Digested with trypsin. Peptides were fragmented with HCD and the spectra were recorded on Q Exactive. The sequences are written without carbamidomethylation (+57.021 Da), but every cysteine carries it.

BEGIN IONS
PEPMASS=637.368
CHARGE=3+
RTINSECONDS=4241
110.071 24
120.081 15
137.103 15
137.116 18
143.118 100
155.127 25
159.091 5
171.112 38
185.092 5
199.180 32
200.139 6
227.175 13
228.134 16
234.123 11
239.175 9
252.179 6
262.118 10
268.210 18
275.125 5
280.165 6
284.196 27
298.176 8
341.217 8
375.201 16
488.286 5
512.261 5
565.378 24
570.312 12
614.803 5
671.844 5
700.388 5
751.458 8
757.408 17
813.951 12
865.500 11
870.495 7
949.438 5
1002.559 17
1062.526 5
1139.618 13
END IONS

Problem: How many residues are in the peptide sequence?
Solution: Number of residues: 16.

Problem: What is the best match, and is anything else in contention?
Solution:
1. GLLINFIHHNWPSLLK(+8) 99%

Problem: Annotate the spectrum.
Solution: 110.071 (immonium H); 120.081 (immonium F); 137.116 (y1-H2O); 143.118 (a2); 155.127 (y1); 159.091 (immonium W); 171.112 (b2); 185.092 (internal PS); 199.180 (internal LL-CO); 200.139 (internal IN-CO); 227.175 (internal LL); 228.134 (internal IN); 234.123 (internal NF-CO); 262.118 (internal NF); 268.210 (y2); 275.125 (internal HH); 280.165 (internal PSL-H2O); 284.196 (b3); 298.176 (internal PSL); 341.217 (internal LIN); 375.201 (internal INF); 488.286 (internal LINF); 512.261 (internal NFIH); 565.378 (y5); 570.312 (y9++); 700.388 (y11++); 751.458 (y6); 757.408 (y12++); 813.951 (y13++); 865.500 (y7); 870.495 (y14++); 1002.559 (y8); 1139.618 (y9)

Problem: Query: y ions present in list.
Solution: y1, y2, y5, y6, y7, y8, y9, y11, y12, y13 and y14.